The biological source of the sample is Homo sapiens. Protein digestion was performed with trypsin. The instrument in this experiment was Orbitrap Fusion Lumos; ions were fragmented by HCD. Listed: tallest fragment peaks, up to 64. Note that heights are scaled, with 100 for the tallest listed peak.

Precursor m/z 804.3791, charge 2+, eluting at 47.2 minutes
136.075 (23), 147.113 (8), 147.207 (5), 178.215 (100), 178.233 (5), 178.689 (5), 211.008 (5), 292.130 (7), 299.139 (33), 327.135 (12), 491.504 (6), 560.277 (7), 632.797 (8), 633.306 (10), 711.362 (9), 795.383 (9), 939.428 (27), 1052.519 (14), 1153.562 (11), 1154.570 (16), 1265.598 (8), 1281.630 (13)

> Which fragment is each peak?
y1 +K 147.113
y4 +SYY 560.277
y8 939.428
y9 +I 1052.519
y10 +T 1153.562
y11 +Q 1281.630
b2 +YY 327.135
y11-NH3^2+ 632.797
a2 299.139
p-H2O^2+ 795.383
int(YQ) 292.130
imm(Y) 136.075
y10 13C 1154.570

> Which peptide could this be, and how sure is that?
YYQTIGNHASYYK (99%)

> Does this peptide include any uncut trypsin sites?
No missed cleavages.

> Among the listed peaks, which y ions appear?
y1, y4, y8, y9, y10 and y11.